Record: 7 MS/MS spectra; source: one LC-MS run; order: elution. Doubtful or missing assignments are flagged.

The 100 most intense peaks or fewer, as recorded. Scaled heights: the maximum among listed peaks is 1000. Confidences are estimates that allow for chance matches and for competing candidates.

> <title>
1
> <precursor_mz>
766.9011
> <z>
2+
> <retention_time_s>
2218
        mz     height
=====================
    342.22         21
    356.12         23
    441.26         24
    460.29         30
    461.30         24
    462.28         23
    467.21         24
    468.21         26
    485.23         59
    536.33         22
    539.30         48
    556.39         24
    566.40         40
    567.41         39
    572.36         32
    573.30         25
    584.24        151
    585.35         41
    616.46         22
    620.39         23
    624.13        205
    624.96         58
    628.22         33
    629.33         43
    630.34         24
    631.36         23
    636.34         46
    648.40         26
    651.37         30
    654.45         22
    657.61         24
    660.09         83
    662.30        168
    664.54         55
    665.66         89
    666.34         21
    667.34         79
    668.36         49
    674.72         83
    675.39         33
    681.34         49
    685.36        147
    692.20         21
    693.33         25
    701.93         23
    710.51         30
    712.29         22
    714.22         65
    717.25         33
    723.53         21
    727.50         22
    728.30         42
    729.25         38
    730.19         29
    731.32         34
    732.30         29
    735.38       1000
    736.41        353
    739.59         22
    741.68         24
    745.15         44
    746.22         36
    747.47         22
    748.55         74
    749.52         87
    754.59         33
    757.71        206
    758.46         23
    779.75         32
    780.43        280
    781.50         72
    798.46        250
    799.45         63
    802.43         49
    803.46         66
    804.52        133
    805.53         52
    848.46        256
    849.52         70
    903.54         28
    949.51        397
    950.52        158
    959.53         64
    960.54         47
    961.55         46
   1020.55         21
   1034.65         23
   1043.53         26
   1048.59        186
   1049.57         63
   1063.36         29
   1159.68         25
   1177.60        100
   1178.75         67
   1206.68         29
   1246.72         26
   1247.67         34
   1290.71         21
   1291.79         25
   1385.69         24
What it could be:
1. GGQIEVTIPEYAGAK	fairly high
Cleavages seen: 6 of 14 | Neutral mass: 1531.788 Da | Specificity: one end was not made by the enzyme
Peak labels: 356.12: b4, 467.21: b5-H2O, 468.21: b5-NH3, 485.23: b5, 556.39: a6, 566.40: b6-H2O, 584.24: b6, 585.35: b6 isotope, 667.34: b7-H2O, 685.36: b7, 735.38: y7, 736.41: y7 isotope, 757.71: parent-H2O^2+, 780.43: b8-H2O, 798.46: b8, 799.45: b8 isotope, 848.46: y8, 849.52: y8 isotope, 949.51: y9, 950.52: y9 isotope, 1048.59: y10, 1049.57: y10 isotope, 1177.60: y11, 1178.75: y11 isotope, 1290.71: y12

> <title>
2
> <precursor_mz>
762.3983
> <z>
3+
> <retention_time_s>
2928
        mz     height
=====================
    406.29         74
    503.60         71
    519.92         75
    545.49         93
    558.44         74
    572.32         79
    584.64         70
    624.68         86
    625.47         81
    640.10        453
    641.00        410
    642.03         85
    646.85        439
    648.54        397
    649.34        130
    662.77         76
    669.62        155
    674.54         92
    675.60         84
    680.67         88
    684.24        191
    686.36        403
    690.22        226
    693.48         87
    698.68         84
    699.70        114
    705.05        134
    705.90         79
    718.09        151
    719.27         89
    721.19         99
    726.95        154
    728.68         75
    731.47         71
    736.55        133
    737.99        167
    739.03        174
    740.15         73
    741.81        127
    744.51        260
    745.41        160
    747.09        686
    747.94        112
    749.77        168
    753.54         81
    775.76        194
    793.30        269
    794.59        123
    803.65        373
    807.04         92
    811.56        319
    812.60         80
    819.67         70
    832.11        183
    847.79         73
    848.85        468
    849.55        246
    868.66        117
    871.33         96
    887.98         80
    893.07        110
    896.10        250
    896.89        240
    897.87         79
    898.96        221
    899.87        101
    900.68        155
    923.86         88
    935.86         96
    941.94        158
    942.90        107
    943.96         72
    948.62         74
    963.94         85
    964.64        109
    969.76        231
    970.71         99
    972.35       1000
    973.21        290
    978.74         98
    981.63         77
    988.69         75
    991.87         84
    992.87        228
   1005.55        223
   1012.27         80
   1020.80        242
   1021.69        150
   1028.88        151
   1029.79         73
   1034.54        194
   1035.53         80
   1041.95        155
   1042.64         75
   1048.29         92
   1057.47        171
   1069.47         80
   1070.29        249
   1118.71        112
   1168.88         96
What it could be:
1. AFEFKLPD[Carbamidomethyl]IGEGIHEGEIVK	low
2. AFEFK[Carbamidomethyl]LPDIGEGIHEGEIVK	very low
3. AFEFKLPDIGE[Carbamidomethyl]GIHEGEIVK	very low
The doubt is over which residue is modified.
Neutral mass: 2284.173 Da
Peak labels under the best match: 406.29: y7^2+, 545.49: y5, 584.64: y11^2+, 646.85: y17^3+, 674.54: y6, 726.95: y13^2+, 736.55: b6, 737.99: b13^2+, 811.56: y7, 812.60: y7 isotope, 832.11: y15^2+, 896.10: y16^2+, 963.94: b17^2+, 969.76: y17^2+, 981.63: y9, 1005.55: b8, 1020.80: b18^2+, 1070.29: b19^2+, 1118.71: b9

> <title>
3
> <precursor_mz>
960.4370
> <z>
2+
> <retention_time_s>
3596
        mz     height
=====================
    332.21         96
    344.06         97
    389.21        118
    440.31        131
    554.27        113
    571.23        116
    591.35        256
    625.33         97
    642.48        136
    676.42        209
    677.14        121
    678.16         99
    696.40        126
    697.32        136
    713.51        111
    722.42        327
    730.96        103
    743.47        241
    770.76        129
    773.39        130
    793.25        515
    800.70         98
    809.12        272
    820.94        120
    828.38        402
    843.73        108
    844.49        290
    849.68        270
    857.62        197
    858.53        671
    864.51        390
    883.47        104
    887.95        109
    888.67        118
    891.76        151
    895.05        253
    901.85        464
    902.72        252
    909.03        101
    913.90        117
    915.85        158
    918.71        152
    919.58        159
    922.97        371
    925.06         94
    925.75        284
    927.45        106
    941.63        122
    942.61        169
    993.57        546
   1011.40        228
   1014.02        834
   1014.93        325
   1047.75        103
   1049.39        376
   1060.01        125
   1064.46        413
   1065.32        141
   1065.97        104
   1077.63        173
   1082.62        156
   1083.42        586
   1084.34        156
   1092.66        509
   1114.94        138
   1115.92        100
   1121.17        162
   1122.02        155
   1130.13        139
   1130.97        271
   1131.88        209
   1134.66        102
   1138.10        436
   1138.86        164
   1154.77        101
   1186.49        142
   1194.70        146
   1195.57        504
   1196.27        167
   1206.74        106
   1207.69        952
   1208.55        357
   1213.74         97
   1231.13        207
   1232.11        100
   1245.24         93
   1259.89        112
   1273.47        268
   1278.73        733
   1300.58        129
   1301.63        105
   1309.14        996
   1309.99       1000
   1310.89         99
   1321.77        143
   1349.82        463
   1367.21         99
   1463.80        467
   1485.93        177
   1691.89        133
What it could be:
1. MPDLNAADVEAAMRMVEG	high
Cleavages seen: 14 of 17 | Neutral mass: 1918.859 Da | Specificity: one end was not made by the enzyme
Peak labels: 554.27: b5-NH3, 571.23: b5, 591.35: y5, 625.33: b6-NH3, 642.48: b6, 696.40: b7-NH3, 713.51: b7, 722.42: y6, 828.38: b8, 858.53: b16^2+, 864.51: y8, 895.05: y17^2+, 922.97: b17^2+, 927.45: b9, 993.57: y9, 1092.66: y10, 1207.69: y11, 1208.55: y11 isotope, 1278.73: y12, 1349.82: y13, 1463.80: y14, 1485.93: b14, 1691.89: y16

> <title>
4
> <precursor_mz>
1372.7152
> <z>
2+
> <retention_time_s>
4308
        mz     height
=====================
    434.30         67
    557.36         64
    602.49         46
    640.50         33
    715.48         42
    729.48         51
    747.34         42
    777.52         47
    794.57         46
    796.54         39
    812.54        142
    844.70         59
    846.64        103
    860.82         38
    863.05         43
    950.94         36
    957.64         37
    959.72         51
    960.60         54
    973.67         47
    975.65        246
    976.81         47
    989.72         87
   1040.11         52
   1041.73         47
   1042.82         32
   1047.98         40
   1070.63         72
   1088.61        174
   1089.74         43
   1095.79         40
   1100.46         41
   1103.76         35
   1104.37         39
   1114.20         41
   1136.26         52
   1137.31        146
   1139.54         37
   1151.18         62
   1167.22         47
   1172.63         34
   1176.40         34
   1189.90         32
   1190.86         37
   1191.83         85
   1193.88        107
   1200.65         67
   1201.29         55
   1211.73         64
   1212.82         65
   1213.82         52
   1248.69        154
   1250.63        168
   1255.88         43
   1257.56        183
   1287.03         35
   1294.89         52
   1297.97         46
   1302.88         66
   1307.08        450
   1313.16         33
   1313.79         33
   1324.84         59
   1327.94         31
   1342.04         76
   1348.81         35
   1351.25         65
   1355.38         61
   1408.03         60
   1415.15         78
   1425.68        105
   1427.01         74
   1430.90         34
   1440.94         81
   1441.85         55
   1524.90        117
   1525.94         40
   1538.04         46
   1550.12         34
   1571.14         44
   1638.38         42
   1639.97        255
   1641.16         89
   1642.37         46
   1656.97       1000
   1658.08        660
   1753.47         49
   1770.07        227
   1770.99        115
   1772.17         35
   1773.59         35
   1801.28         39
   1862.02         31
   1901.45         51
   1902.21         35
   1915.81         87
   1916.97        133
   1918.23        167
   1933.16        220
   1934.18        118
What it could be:
1. ELDILEVYLPEQLSEEELRTIVN	high
Cleavages seen: 11 of 22 | Neutral mass: 2743.416 Da | Specificity: one end was not made by the enzyme
Peak labels: 602.49: y5, 715.48: y6, 794.57: b7-H2O, 812.54: b7, 844.70: y7, 957.64: b8-H2O, 973.67: y8, 975.65: b8, 976.81: b8 isotope, 1070.63: b9-H2O, 1088.61: b9, 1089.74: b9 isotope, 1172.63: y10-NH3, 1191.83: b20-H2O^2+, 1257.56: b21^2+, 1302.88: y11, 1307.08: b22^2+, 1430.90: y12, 1639.97: y14-NH3, 1641.16: y14-NH3 isotope, 1656.97: y14, 1658.08: y14 isotope, 1770.07: y15, 1770.99: y15 isotope, 1933.16: y16, 1934.18: y16 isotope

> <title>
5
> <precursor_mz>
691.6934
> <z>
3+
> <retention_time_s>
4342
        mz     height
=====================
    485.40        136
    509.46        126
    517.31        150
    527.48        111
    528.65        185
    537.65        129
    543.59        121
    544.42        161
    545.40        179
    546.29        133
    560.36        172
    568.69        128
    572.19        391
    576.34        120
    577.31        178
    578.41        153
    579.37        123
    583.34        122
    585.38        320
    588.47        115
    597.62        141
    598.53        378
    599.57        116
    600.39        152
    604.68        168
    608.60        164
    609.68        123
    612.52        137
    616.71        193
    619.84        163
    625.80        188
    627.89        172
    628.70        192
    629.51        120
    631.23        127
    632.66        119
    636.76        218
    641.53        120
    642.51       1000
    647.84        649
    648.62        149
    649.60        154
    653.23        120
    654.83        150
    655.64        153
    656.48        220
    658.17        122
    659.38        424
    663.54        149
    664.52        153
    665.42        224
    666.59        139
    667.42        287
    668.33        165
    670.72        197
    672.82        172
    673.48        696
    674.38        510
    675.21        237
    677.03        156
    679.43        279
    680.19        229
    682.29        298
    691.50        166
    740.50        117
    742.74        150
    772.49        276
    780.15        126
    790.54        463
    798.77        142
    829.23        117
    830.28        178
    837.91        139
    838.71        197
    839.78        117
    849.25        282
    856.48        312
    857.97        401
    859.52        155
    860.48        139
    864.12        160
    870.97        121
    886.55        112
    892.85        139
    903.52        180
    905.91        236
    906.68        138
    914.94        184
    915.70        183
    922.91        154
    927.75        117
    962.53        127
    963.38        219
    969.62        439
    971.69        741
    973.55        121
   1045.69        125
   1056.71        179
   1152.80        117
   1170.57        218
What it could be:
1. NIEEVVTAISNISDQTNLL	fairly high
Cleavages seen: 9 of 18 | Neutral mass: 2072.058 Da | Specificity: one end was not made by the enzyme
Peak labels: 485.40: b9^2+, 585.38: b5, 588.47: y5, 642.51: b12^2+, 790.54: y7, 856.48: b8, 857.97: b16^2+, 903.52: y8, 969.62: b9, 971.69: b18^2+, 1056.71: b10, 1170.57: b11

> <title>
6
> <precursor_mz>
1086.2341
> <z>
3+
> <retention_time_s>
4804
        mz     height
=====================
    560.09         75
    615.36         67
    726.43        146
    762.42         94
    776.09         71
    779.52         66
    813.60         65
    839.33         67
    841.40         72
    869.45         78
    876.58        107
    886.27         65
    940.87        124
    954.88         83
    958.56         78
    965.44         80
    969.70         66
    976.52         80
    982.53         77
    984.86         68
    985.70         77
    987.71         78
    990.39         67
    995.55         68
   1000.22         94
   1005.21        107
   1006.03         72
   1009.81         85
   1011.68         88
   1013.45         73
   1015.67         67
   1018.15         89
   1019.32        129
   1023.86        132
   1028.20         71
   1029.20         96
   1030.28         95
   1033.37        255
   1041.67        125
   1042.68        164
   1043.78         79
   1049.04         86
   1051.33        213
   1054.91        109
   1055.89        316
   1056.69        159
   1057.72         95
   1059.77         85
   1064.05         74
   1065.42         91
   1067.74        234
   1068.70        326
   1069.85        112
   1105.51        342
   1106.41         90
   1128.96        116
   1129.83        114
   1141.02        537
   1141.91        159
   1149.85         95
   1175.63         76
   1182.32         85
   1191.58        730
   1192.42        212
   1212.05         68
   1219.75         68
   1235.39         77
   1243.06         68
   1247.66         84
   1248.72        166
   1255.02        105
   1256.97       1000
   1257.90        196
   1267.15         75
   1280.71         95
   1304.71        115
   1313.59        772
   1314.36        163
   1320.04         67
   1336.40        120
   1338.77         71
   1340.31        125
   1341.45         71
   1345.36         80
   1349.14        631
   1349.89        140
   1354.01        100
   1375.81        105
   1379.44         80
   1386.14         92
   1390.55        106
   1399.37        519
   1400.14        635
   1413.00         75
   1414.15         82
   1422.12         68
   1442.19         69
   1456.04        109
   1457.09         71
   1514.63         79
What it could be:
1. ETDITALMTAVTEEAEASLN[Deamidated]RTPELLPVLK	fairly high
Cleavages seen: 11 of 29 | Neutral mass: 3255.680 Da
Peak labels: 726.43: b7-H2O, 876.58: y16^2+, 976.52: b9, 1009.81: y9 or y28^3+, 1055.89: y19^2+, 1105.51: y20^2+, 1141.02: y21^2+, 1191.58: y22^2+, 1247.66: b12, 1256.97: y23^2+, 1280.71: y11, 1313.59: y24^2+, 1349.14: y25^2+, 1375.81: y12-H2O, 1400.14: y26^2+

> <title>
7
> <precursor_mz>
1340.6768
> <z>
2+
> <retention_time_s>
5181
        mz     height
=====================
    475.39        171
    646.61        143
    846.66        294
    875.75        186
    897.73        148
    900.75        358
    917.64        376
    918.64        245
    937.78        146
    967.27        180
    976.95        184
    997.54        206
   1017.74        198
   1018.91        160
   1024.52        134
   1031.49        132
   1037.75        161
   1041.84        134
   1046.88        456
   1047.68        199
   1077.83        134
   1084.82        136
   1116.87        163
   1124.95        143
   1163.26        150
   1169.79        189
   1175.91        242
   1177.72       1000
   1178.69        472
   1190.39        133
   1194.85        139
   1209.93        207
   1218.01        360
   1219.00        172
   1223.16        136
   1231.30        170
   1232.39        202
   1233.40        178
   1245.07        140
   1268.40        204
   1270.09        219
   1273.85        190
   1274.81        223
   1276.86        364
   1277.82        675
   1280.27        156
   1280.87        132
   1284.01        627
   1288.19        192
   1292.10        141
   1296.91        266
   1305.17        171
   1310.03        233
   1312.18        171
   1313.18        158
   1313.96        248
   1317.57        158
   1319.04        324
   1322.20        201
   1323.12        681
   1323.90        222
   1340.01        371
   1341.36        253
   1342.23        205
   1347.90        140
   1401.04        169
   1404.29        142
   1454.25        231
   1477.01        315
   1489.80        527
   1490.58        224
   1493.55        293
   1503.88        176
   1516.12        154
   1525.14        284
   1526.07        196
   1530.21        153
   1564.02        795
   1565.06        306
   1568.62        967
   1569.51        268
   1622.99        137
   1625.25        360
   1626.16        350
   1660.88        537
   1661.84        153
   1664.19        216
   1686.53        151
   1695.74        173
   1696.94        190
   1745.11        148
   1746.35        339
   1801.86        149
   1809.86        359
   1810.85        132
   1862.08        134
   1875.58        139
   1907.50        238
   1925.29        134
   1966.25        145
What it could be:
1. IELIASEN[Deamidated]FVSEAVMEAQGSVLTNK	medium
2. IELIASENFVSEAVMEAQGSVLTNK via the M+1 peak	very low
Either deamidation, or the instrument picked a heavier isotope.
Neutral mass: 2679.339 Da
Peak labels under the best match: 475.39: y4, 846.66: y8, 917.64: y9, 918.64: y9 isotope, 1046.88: y10, 1047.68: y10 isotope, 1163.26: y22^2+, 1177.72: y11, 1178.69: y11 isotope, 1276.86: y12, 1347.90: y13, 1477.01: y14, 1503.88: b14, 1564.02: y15, 1565.06: y15 isotope, 1809.86: y17, 1810.85: y17 isotope, 1925.29: y18

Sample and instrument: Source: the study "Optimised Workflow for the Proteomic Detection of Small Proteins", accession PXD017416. Taxonomy: Bacillus subtilis subsp. subtilis str. 168. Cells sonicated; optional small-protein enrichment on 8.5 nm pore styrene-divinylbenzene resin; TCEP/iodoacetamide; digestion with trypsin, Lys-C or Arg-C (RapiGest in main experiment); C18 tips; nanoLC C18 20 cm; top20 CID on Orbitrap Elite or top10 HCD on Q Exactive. Recorded for this sample: strain: 168 trp+; material: cells (intracellular proteins); extract: Lys-C digest; method: LTQ Orbitrap Elite, CID. The protein sample was treated with trypsin for digestion. The technique used to fragment the peptides was CID. Fragment m/z values are accurate only to about 0.5.